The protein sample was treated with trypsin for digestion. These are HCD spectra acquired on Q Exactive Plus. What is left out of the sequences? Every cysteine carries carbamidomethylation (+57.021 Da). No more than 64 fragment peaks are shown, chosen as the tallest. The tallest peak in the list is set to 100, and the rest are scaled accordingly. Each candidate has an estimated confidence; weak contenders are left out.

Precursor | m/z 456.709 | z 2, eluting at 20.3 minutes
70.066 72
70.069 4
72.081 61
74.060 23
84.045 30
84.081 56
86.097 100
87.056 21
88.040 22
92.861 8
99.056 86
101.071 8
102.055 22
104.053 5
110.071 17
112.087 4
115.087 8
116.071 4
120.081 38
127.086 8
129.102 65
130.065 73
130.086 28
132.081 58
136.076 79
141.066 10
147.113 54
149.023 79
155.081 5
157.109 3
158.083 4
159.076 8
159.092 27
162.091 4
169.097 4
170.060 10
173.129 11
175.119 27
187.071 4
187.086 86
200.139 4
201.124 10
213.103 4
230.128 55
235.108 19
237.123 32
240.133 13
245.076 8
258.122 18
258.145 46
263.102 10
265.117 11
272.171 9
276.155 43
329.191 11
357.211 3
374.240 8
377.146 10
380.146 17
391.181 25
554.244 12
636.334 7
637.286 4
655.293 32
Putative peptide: AWTYDEK 98%
Mods: none
Molecular formula: C42H57N9O14
Monoisotopic mass: 911.4025 Da
Bonds covered: 5 of 6
From protein: DNA-directed RNA polymerase subunit beta' (rpoC, A0A3G8M113)
Observed mass: 911.403 Da
Peak identities: 147.113 y1 | 276.155 y2 | 391.181 y3 | 554.244 y4 | 655.293 y5 | 258.122 b2 | 129.102 y1-18 | 130.086 y1-17 | 258.145 y2-18 | 637.286 y5-18 | 230.128 a2 | 380.146 internal TYD | 74.060 Imm-T | 84.045 Imm-E-18 | 84.081 Imm-K-17 | 88.040 Imm-D | 102.055 Imm-E | 136.076 Imm-Y | 159.092 Imm-W